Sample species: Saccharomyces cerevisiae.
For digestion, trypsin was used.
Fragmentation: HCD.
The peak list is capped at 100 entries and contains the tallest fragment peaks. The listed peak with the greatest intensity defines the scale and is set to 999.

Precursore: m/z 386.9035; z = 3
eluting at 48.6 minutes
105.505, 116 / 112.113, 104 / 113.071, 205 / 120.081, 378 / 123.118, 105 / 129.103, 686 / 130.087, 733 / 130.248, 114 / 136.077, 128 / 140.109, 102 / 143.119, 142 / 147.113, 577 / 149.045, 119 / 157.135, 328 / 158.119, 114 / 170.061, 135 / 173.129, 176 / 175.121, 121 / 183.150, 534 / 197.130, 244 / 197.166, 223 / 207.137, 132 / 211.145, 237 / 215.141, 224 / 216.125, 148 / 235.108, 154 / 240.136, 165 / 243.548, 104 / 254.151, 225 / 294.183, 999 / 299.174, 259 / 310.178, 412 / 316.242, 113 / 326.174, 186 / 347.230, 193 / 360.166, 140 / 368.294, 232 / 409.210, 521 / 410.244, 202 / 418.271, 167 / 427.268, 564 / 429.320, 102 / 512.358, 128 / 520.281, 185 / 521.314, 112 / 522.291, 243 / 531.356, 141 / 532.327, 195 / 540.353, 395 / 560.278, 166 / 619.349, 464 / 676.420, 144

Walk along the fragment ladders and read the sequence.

Precursor m/z = 386.9035, charge = 3+, neutral mass = 1157.689 Da.

The y ladder begins at 19.018 (water plus a proton) and is read from the C-terminus:
y1 147.113: +128.095 = K
y2 294.183: +147.070 = F
y3 409.210: +115.027 = maybe D
y4 522.291: +113.081 = L/I
y5 619.349: +97.058 = P
From the final y ion to the full peptide (MH+): 539.35 = unidentified residues

Take a proton (1.007) as the start and read the b series from the N-terminus:
b ion 427.268: +426.261 = unidentified residues
b ion 540.353: +113.085 = L/I

Sequence with mass gaps: {426.261}LPL{115.027}FK. L is written for L/I.

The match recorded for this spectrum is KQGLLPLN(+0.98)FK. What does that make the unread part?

- KQGL: calculated 426.259, observed 426.261
- N(+0.98): calculated 115.027, observed 115.027
Peptide mass: 1157.681 Da (calculated).

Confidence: 0.99
Fragment assignments:
- y1, 147.113
- y2, 294.183
- y3, 409.210
- y4, 522.291
- y5, 619.349
- y5++, 310.178
- b4, 427.268
- b5, 540.353
- y1-H2O, 129.103
- y1-NH3, 130.087
- b2-NH3, 240.136
- b4-NH3, 410.244
- a5, 512.358
- int. LP-CO, 183.150
- int. LP, 211.145
- int. QGL, 299.174
- int. PLN(+0.98), 326.174
- immonium F, 120.081